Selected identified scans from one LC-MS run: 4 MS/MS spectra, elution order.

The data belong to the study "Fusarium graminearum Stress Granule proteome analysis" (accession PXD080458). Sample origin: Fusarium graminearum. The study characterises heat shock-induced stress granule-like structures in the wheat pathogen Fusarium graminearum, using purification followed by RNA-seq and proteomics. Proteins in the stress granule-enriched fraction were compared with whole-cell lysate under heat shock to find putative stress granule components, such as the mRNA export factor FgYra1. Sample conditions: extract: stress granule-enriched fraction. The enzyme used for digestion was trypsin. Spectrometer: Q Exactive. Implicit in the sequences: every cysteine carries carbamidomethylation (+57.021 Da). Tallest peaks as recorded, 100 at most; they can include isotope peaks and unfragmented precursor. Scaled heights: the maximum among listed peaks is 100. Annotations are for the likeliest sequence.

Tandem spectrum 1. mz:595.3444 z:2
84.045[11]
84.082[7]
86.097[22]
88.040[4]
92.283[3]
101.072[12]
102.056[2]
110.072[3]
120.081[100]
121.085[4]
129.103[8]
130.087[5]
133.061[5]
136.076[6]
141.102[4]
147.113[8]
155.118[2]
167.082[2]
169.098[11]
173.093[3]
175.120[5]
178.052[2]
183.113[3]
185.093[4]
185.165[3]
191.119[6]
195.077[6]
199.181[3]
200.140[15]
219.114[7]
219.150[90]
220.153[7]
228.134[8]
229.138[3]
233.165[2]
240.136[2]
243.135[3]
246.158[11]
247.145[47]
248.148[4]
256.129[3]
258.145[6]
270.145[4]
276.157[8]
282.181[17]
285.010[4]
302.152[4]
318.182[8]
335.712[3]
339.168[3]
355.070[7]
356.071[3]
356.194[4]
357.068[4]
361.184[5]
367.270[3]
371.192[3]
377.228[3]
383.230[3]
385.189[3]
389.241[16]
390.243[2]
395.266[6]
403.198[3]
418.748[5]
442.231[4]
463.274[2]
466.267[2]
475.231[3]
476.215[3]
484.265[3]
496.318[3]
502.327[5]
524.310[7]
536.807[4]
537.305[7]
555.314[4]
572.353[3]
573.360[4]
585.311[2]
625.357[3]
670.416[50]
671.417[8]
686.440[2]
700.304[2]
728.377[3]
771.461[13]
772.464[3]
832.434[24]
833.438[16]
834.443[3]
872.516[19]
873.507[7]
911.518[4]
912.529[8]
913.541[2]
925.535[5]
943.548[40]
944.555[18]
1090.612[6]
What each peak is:
| m/z | ion |
|---|---|
| 120.081 | F immonium |
| 219.150 | a2 |
| 670.416 | y6 |
| 247.145 | b2 |
| 943.548 | y9 |
| 86.097 | L/I immonium |
| 872.516 | y8 |
| 944.555 | y9 13C |
| 282.181 | int. PAI |
| 389.241 | y3 |
| 771.461 | y7 |
| 84.045 | E-H2O immonium |
| 169.098 | int. PA |
| 671.417 | y6 13C |
| 318.182 | b3 |
| 147.113 | y1 |
| 129.103 | y1-H2O |
| 276.157 | y2 |
| 220.153 | a2 13C |
| 524.310 | int. PAIIE |
| 537.305 | y10-NH3 2+ |
| 84.082 | K-NH3 immonium |
| 219.114 | int. FA |
| 1090.612 | y10 |
| 258.145 | y2-H2O |
| 191.119 | int. FA-CO |
| 395.266 | int. PAII |
| 925.535 | y9-H2O |
| 502.327 | y4 |
| 130.087 | y1-NH3 |
| 141.102 | int. PA-CO |
| 121.085 | F immonium 13C |
| 536.807 | y10-H2O 2+ |
| 248.148 | b2 13C |
| 270.145 | int. TPA |
| 573.360 | y5 |
| 371.192 | int. ATTP |
| 173.093 | int. AT |
| 243.135 | int. IE |
| 383.230 | int. TPAI |
| 377.228 | y7-H2O 2+ |
| 335.712 | y6 2+ |
| 772.464 | y7 13C |
| 463.274 | y9-H2O 2+ |
| 102.056 | E immonium |
| 390.243 | y3 13C |
Potential peptides:
1) VFATTPAIIEK - very high, 99%
Backbone bonds with an ion: 10 of 10
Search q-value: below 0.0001
Protein's organism: Gibberella zeae

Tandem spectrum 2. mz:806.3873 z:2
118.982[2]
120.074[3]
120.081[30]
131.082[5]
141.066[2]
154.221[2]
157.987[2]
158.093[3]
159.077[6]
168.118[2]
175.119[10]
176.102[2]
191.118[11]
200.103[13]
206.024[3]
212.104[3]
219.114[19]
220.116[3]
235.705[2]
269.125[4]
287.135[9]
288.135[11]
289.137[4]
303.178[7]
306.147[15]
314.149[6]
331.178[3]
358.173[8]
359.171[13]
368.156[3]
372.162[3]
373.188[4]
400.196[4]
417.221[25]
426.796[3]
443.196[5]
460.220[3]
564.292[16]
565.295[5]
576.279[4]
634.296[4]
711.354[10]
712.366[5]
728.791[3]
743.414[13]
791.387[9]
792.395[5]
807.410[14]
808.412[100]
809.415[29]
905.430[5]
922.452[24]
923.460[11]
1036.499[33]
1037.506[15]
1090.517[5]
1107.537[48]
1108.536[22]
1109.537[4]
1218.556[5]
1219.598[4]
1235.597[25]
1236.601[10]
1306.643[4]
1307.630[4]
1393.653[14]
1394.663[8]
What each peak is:
| m/z | ion |
|---|---|
| 808.412 | y6 |
| 1107.537 | y9 |
| 1036.499 | y8 |
| 120.081 | F immonium |
| 809.415 | y6 13C |
| 1235.597 | y10 |
| 417.221 | y3 |
| 922.452 | y7 |
| 1108.536 | y9 13C |
| 219.114 | b2 |
| 564.292 | y4 |
| 306.147 | b3 |
| 1037.506 | y8 13C |
| 1393.653 | y12 |
| 359.171 | b4-H2O |
| 200.103 | int. AQ |
| 191.118 | a2 |
| 923.460 | y7 13C |
| 288.135 | b3-H2O |
| 711.354 | y5 |
| 1236.601 | y10 13C |
| 175.119 | y1 |
| 791.387 | y6-NH3 |
| 287.135 | int. SAQ |
| 358.173 | int. ASAQ |
| 1394.663 | y12 13C |
| 303.178 | y2 |
| 314.149 | int. QAN |
| 159.077 | int. AS |
| 1090.517 | y9-NH3 |
| 131.082 | int. AS-CO |
| 1218.556 | y10-NH3 |
| 905.430 | y7-NH3 |
| 565.295 | y4 13C |
| 792.395 | y6-NH3 13C |
| 634.296 | int. PFFNQ |
| 269.125 | int. SAQ-H2O |
| 1306.643 | y11 |
| 1109.537 | y9 13C2 |
| 576.279 | b6 |
| 400.196 | y3-NH3 |
| 289.137 | b3-H2O 13C |
| 220.116 | b2 13C |
| 212.104 | int. NP |
| 158.093 | y1-NH3 |
| 141.066 | int. AS-H2O |
Potential peptides:
1) FASAQANNPFFNQR - very high, 99%
Backbone bonds with an ion: 12 of 13
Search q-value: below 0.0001
Protein's organism: Gibberella zeae

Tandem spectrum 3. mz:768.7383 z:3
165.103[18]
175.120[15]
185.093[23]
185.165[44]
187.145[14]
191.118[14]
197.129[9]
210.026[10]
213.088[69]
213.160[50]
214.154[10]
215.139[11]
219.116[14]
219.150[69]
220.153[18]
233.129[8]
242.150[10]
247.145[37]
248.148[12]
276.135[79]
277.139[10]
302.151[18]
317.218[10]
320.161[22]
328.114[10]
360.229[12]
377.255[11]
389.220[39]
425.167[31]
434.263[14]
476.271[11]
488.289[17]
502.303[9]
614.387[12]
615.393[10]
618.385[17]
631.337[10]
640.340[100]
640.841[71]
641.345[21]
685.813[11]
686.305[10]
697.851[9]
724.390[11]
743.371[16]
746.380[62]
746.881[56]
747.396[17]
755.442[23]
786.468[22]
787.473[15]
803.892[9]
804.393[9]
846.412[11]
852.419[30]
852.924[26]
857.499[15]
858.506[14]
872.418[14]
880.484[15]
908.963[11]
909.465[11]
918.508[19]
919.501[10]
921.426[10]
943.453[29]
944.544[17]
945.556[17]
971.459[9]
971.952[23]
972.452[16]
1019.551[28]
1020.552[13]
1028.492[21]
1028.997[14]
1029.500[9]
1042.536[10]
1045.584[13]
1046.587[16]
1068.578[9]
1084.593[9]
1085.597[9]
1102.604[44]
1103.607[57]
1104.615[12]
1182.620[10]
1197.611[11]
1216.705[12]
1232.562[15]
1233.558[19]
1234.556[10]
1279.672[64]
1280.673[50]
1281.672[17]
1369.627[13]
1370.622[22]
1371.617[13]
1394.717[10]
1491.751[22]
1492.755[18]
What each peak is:
| m/z | ion |
|---|---|
| 640.340 | y11 2+ |
| 640.841 | y11 2+ 13C |
| 1279.672 | y11 |
| 746.380 | y13 2+ |
| 746.881 | y13 2+ 13C |
| 213.160 | b2 |
| 1280.673 | y11 13C |
| 185.165 | a2 |
| 389.220 | int. LFQ |
| 425.167 | int. PDPD |
| 852.419 | y15 2+ |
| 1019.551 | y9 |
| 852.924 | y15 2+ 13C |
| 755.442 | y7 |
| 1491.751 | y13 |
| 641.345 | y11 2+ 13C2 |
| 918.508 | y8 |
| 1492.755 | y13 13C |
| 618.385 | y6 |
| 488.289 | b4 |
| 1281.672 | y11 13C2 |
| 434.263 | y4 |
| 1020.552 | y9 13C |
| 360.229 | b3 |
| 909.465 | y16 2+ 13C |
| 908.963 | y16 2+ |
| 631.337 | y11-H2O 2+ |
| 328.114 | int. DPD |
| 1182.620 | y10 |
| 697.851 | y12 2+ |
| 502.303 | int. LFQL |
| 804.393 | y14 2+ 13C |
| 803.892 | y14 2+ |
Potential peptides:
1) VLFQLPDPDPYTYHAITSVK - very high, 99%
Backbone bonds with an ion: 14 of 19
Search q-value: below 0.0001
Protein's organism: Gibberella zeae
Apparently also in the isolation window: WSETGADYVVESTGVFTTIDK, 3+, precursor 769.03. Ions: y4 476.271, y6 724.390, y8 880.484, y11 1197.611

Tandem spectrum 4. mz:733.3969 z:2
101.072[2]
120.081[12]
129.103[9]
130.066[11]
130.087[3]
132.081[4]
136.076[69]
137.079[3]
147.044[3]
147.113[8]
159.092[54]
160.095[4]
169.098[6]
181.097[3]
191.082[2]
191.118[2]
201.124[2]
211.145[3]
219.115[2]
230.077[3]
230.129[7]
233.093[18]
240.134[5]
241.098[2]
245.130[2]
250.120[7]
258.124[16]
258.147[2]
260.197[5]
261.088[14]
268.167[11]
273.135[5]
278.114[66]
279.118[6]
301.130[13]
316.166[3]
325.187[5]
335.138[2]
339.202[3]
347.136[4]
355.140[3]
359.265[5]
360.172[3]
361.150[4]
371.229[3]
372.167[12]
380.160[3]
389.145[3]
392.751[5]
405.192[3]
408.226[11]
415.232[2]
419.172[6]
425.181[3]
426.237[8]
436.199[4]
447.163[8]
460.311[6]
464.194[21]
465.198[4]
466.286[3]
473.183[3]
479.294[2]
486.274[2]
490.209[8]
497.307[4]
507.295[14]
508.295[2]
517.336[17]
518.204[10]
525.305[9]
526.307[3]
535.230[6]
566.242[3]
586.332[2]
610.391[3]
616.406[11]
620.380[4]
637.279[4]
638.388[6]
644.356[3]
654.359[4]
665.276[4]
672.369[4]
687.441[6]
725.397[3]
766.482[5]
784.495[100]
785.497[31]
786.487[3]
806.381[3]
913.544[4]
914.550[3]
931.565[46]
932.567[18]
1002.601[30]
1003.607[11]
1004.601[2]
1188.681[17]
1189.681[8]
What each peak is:
| m/z | ion |
|---|---|
| 784.495 | y8 |
| 136.076 | Y immonium |
| 278.114 | b2 |
| 159.092 | W immonium |
| 931.565 | y9 |
| 785.497 | y8 13C |
| 1002.601 | y10 |
| 464.194 | b3 |
| 932.567 | y9 13C |
| 517.336 | y5 |
| 1188.681 | y11 |
| 258.124 | int. WA |
| 261.088 | b2-NH3 |
| 301.130 | int. NW |
| 120.081 | F immonium |
| 372.167 | int. NWA |
| 268.167 | int. PAV |
| 616.406 | y6 |
| 1003.607 | y10 13C |
| 518.204 | b4-NH3 |
| 525.305 | int. PAVGTV |
| 129.103 | y1-H2O |
| 426.237 | int. PAVGT |
| 1189.681 | y11 13C |
| 147.113 | y1 |
| 447.163 | b3-NH3 |
| 250.120 | a2 |
| 230.129 | int. WA-CO |
| 279.118 | b2 13C |
| 687.441 | y7 |
| 460.311 | y4 |
| 535.230 | b4 |
| 169.098 | int. PA |
| 260.197 | y2 |
| 273.135 | int. NW-CO |
| 392.751 | y8 2+ |
| 240.134 | int. VGT-H2O |
| 766.482 | y8-H2O |
| 325.187 | int. PAVG |
| 359.265 | y3 |
| 160.095 | W immonium 13C |
| 436.199 | a3 |
| 465.198 | b3 13C |
| 665.276 | b5-NH3 |
| 316.166 | int. AFP |
| 466.286 | y9 2+ |
| 130.087 | y1-NH3 |
| 137.079 | Y immonium 13C |
| 371.229 | int. GTVL |
| 405.192 | int. WAF |
| 526.307 | int. PAVGTV 13C |
| 415.232 | int. FPAV |
| 245.130 | int. FP |
| 191.118 | int. AF-CO |
| 201.124 | int. TV |
| 219.115 | int. AF |
| 586.332 | y11-NH3 2+ |
| 258.147 | int. VGT |
Potential peptides:
1) YNWAFPAVGTVLK - very high, 99%
Backbone bonds with an ion: 11 of 12
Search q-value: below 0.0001
Protein's organism: Gibberella zeae